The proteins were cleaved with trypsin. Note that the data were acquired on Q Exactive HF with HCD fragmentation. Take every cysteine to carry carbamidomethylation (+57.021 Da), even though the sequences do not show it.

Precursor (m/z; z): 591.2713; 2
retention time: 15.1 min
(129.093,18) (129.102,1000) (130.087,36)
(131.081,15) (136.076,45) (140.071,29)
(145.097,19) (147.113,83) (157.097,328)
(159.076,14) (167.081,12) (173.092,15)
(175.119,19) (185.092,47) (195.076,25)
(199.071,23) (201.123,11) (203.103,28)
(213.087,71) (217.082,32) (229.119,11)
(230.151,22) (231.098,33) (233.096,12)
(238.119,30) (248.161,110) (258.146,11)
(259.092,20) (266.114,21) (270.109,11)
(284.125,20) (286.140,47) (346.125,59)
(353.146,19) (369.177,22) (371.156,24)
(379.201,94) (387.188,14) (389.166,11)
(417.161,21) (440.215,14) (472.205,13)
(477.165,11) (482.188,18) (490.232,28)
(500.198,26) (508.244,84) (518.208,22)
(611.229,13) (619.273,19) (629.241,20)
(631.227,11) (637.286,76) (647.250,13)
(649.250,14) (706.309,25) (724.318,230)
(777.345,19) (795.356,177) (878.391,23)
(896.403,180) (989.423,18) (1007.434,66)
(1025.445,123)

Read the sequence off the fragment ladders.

The precursor ion (m/z 591.2713, charge 2+) has a neutral mass of 1180.528 Da.

Beginning at water plus a proton (19.018), read the y ions from the C-terminus:
y1 147.113: +128.095 = K
y2 248.161: +101.048 = T
y3 379.201: +131.040 = M
y4 508.244: +129.043 = E
y5 637.286: +129.042 = E
y6 724.318: +87.032 = S
y7 795.356: +71.038 = A
y8 896.403: +101.047 = T
y9 1025.445: +129.042 = E
What remains between the final y ion and the whole peptide (MH+)? 156.09 = a gap, perhaps R, or G + V

The b series is read from the N-terminus and starts from a proton (1.007):
b(n) 157.097: +156.090 = a gap, perhaps R, or G + V
b(n) 286.140: +129.043 = E
b(n) 387.188: +101.048 = T

So far the sequence reads [156.090 Da]ETASEEMTK, with masses in place of the unread parts.

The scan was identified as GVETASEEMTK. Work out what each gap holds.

156.090: GV, 156.090 by calculation
Calculated mass 1180.528 Da; observed 1180.528 Da.

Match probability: 0.99
Peak annotations: a2 (129.102) | y1-NH3 (130.087) | internal-AS-CO (131.081) | internal-TA-CO (145.097) | y1 (147.113) | b2 (157.097) | internal-AS (159.076) | internal-TA (173.092) | internal-SE-H2O (199.071) | internal-VE-CO (201.123) | internal-ET-CO (203.103) | internal-ET-H2O (213.087) | internal-SE (217.082) | internal-VE (229.119) | y2-H2O (230.151) | internal-ET (231.098) | internal-MT (233.096) | y2 (248.161) | a3 (258.146) | internal-EE (259.092) | b3 (286.140) | internal-SEE (346.125) | b4-H2O (369.177) | y3 (379.201) | b4 (387.188) | internal-ETAS (389.166) | internal-ASEE (417.161) | b5-H2O (440.215) | internal-SEEM (477.165) | y4-H2O (490.232) | y4 (508.244) | y5-H2O (619.273) | y5 (637.286) | y6-H2O (706.309) | y6 (724.318) | y7-H2O (777.345) | y7 (795.356) | y8-H2O (878.391) | y8 (896.403) | y9-H2O (1007.434) | y9 (1025.445)